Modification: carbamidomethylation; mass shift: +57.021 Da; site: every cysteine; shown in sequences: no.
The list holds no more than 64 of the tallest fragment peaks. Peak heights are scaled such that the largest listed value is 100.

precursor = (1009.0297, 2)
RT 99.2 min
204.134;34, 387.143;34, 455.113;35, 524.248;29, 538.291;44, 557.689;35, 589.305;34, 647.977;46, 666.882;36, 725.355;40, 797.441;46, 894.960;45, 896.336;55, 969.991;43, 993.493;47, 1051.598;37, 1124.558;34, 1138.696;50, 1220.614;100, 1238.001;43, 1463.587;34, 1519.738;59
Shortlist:
#1 DIIGVDAIGAVIEDLGFN[+0.9840]GK - 60%
Labelled peaks:
ion	m/z
y2	204.134
y9	993.493
y12	1220.614
y15	1519.738
y18²⁺	894.960
b8	797.441

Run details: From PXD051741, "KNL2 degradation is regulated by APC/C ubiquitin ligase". The sample was sourced from Arabidopsis thaliana. The digesting enzyme was trypsin. Tandem mass spectra were obtained on maXis.